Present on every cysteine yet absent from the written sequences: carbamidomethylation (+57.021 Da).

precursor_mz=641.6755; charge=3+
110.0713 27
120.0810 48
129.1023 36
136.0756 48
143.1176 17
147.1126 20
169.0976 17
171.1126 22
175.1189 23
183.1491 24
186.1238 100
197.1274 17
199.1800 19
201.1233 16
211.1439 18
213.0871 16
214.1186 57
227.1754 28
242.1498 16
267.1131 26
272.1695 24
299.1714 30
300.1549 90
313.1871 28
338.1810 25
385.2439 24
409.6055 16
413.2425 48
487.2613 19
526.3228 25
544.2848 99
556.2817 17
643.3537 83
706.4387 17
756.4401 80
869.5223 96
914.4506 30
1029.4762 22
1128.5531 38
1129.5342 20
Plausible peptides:
* NVVAIGAGIVDGMGLGHNTK: strong
PTMs: none | Elemental formula: C82H139N25O26S | Calculated mass: 1922.0044 Da | Share of listed intensity explained: 29% | Order not shown by the fragments: N1-V2, A4-I9, G12-L15, G16-T19
Interpreted peaks:
110.0713 27 H immonium
120.0810 48 ?
129.1023 36 y1-18
136.0756 48 ?
143.1176 17 ?
147.1126 20 y1
169.0976 17 ?
171.1126 22 ?
175.1189 23 ?
183.1491 24 ?
186.1238 100 a2
197.1274 17 ?
199.1800 19 ?
201.1233 16 ?
211.1439 18 ?
213.0871 16 ?
214.1186 57 b2
227.1754 28 ?
242.1498 16 int(AIG)
267.1131 26 ?
272.1695 24 ?
299.1714 30 int(IGAG)
300.1549 90 ?
313.1871 28 b3
338.1810 25 ?
385.2439 24 ?
409.6055 16 ?
413.2425 48 ?
487.2613 19 ?
526.3228 25 ?
544.2848 99 ?
556.2817 17 y5
643.3537 83 ?
706.4387 17 ?
756.4401 80 ?
869.5223 96 ?
914.4506 30 y9
1029.4762 22 y10
1128.5531 38 y11
1129.5342 20 ?
Probably mixed in: ADLILLVGTNPR (2+), giving y1 175.1189, y2 272.1695, b3 300.1549, b4 413.2425, y4 487.2613, b5 526.3228, y5 544.2848, y6 643.3537, y7 756.4401, y8 869.5223

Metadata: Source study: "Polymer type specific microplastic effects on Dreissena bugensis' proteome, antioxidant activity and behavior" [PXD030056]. The specimen is from Dreissena rostriformis bugensis. Recorded for this sample: material: digestive gland. The protease used was trypsin. Instrument: Q Exactive HF-X.